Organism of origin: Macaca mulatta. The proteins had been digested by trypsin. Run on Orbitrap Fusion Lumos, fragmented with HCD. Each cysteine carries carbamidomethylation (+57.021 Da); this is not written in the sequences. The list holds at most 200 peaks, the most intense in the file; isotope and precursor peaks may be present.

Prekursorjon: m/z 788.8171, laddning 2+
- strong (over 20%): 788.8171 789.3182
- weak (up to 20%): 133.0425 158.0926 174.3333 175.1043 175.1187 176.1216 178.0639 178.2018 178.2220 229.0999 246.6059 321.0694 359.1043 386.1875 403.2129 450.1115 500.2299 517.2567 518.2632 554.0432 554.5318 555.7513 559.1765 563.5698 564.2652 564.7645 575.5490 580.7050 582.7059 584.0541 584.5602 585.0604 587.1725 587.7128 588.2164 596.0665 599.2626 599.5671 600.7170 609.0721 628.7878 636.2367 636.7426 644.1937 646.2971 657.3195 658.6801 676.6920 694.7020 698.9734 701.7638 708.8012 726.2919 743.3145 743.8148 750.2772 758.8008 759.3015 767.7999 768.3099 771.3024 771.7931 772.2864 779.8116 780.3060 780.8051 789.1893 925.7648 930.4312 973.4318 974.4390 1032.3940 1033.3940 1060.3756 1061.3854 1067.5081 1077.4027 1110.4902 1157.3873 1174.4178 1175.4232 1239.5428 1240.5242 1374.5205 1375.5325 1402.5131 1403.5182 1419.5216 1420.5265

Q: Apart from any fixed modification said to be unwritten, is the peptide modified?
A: No reportable modification.

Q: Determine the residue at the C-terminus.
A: The residue is arginine (R).

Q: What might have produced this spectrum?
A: CCEHGMRENPMR [99%]

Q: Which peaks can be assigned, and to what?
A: 133.0425 [a1], 158.0926 [y1-NH3], 175.1187 [y1], 176.1216 [y1+i], 229.0999 [int. PM], 321.0694 [b2], 386.1875 [y3-NH3], 403.2129 [y3], 450.1115 [b3], 500.2299 [y4-NH3], 517.2567 [y4], 518.2632 [y4+i], 555.7513 [y9-NH3²⁺], 559.1765 [a4], 564.2652 [y9²⁺], 564.7645 [y9²⁺+i], 587.1725 [b4], 587.7128 [b9²⁺], 588.2164 [b9²⁺+i], 628.7878 [y10²⁺], 636.2367 [b10²⁺], 636.7426 [b10²⁺+i], 644.1937 [b5], 646.2971 [y5], 701.7638 [b11²⁺], 708.8012 [y11²⁺], 779.8116 [prec-H2O²⁺], 780.3060 [prec-NH3²⁺], 780.8051 [prec-NH3²⁺+i], 788.8171 [prec²⁺], 789.3182 [prec²⁺+i], 973.4318 [y8-NH3], 974.4390 [y8-NH3+i], 1060.3756 [b8], 1061.3854 [b8+i], 1110.4902 [y9-NH3], 1157.3873 [b9-NH3], 1174.4178 [b9], 1175.4232 [b9+i], 1239.5428 [y10-NH3], 1374.5205 [a11], 1375.5325 [a11+i], 1402.5131 [b11], 1403.5182 [b11+i]

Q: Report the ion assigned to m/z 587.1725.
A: The ion observed at m/z 587.1725 is b4. It represents the first 4 residues (CCEH), charge 1+.